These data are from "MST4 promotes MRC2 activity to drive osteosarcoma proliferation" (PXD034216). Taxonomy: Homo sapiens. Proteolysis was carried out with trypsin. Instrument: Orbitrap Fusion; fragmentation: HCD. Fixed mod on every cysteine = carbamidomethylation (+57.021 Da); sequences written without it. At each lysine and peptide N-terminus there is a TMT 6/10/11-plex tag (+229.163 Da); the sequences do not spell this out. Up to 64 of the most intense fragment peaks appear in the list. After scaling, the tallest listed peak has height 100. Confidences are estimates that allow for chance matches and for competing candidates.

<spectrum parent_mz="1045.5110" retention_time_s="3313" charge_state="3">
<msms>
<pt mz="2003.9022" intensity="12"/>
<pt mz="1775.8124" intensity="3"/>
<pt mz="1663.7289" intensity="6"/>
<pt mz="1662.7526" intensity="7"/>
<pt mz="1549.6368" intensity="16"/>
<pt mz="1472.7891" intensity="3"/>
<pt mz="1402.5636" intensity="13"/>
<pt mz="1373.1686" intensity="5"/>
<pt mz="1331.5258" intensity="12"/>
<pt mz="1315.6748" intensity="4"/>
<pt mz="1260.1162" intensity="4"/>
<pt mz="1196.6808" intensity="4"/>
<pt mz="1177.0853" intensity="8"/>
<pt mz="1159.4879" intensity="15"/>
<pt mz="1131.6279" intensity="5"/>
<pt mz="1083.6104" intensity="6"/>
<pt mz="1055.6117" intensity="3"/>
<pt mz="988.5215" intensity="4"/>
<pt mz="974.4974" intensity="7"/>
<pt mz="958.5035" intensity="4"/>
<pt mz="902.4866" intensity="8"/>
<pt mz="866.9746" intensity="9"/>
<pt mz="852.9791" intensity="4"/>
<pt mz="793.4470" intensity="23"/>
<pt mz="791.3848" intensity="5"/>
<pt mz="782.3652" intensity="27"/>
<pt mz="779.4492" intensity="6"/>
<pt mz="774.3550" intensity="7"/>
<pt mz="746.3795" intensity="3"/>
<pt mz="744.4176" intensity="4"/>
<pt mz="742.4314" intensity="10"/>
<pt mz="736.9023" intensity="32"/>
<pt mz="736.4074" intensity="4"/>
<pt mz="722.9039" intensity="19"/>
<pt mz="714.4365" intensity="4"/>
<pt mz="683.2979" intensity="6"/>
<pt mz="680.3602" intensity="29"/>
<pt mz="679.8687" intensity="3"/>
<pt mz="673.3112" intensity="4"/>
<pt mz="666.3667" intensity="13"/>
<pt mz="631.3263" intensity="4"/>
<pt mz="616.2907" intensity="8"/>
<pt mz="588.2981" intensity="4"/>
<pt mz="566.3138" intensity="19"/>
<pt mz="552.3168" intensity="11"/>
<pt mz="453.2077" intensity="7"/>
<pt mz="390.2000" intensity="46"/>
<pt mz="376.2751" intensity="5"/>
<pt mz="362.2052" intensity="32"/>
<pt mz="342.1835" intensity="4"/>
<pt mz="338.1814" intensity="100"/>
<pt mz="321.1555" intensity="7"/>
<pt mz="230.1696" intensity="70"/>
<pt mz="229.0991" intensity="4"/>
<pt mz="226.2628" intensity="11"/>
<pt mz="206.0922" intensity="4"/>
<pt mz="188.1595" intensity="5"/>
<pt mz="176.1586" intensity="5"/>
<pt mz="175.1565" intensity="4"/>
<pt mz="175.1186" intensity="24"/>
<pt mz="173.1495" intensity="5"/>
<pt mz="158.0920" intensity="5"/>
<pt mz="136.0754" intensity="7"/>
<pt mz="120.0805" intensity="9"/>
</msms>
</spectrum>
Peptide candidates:
* CPEGTKPMLIFAGDDFDVTEDYR (0.99)
Elemental formula: C133[13C]8H214N30[15N]2O44S2
Monoisotopic mass: 3133.5142 Da
Intensity explained: 79%
Bonds covered: 16 of 22
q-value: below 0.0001
Organism: Homo sapiens
Observed mass: 3133.511 Da
Residues whose order the peaks leave open: P2-E3, P7-M8, G13-D14, D15-D17, T19-E20
Peak assignments: {"175.1186": "y1", "338.1814": "y2", "453.2077": "y3", "683.2979": "y5", "782.3652": "y6", "1159.4879": "y9", "1331.5258": "y11", "1402.5636": "y12", "1549.6368": "y13", "1775.8124": "y15", "2003.9022": "y17", "1260.1162": "y20++", "1373.1686": "y22++", "390.2000": "b1", "616.2907": "b3", "673.3112": "b4", "774.3550": "b5", "1131.6279": "b6", "566.3138": "b6++", "680.3602": "b8++", "1472.7891": "b9", "736.9023": "b9++", "793.4470": "b10++", "866.9746": "b11++", "902.4866": "b12++", "988.5215": "b14++", "1177.0853": "b17++", "158.0920": "y1-NH3", "321.1555": "y2-NH3", "362.2052": "a1", "588.2981": "a3", "229.0991": "internal PM", "342.1835": "internal PML", "742.4314": "internal PEGTK", "120.0805": "imm F", "136.0754": "imm Y", "230.1696": "intact tag"}